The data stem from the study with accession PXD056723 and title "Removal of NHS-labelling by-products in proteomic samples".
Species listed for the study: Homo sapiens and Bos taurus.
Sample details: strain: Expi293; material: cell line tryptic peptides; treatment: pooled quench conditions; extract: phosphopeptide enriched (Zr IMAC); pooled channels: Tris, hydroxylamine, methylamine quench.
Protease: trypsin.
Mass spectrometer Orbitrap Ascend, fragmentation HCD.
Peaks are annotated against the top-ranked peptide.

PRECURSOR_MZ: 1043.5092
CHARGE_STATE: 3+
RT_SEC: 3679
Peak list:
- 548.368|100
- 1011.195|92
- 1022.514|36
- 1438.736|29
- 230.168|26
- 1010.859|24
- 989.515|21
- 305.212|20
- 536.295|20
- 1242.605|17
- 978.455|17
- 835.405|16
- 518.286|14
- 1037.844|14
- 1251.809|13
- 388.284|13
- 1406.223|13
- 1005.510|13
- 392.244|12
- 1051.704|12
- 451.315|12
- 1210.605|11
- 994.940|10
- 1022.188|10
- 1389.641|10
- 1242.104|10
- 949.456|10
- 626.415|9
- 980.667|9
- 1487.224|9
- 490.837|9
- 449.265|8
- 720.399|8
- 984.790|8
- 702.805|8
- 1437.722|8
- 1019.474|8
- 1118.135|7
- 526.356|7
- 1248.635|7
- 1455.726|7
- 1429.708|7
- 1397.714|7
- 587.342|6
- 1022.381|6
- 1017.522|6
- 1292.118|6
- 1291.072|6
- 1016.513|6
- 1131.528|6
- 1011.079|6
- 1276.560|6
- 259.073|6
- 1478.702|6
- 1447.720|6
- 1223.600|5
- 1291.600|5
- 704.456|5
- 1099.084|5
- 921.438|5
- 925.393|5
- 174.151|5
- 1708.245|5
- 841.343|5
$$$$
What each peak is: 451.315 = y1+; 548.368 = y2+; 980.667 = y3+; 490.837 = y3++; 1051.704 = y4+; 526.356 = y4++; 1251.809 = y6+; 626.415 = y6++; 392.244 = b1+; 449.265 = b2+; 536.295 = b3+; 835.405 = b6+; 949.456 = b7+; 518.286 = b3-H2O+; 1242.104 = b19-H3PO4++; 1010.859 = precursor-H3PO4+++; 1022.188 = precursor-CH4SO+++; 1037.844 = precursor-NH3+++; 704.456 = int(SLAK(+304.21)); 305.212 = tag ion; 1022.514 = precursor-CH4SO+++ iso1; 1242.605 = b19-H3PO4++ iso1
Plausible peptides: {"(+304.21)-SGSPSDNS(+79.97)GAEEM(+15.99)EVSLAK(+304.21)PK(+304.21)": "98%"}
PTMs: a TMTpro tag on the N-terminus, phosphorylation on S8, oxidation on M13, a TMTpro tag on K19 and a TMTpro tag on K21 | Theoretical neutral mass: 3127.5566 Da | Source protein: RAC-alpha serine/threonine-protein kinase (AKT1, P31749) | Precursor neutral mass: 3127.506 Da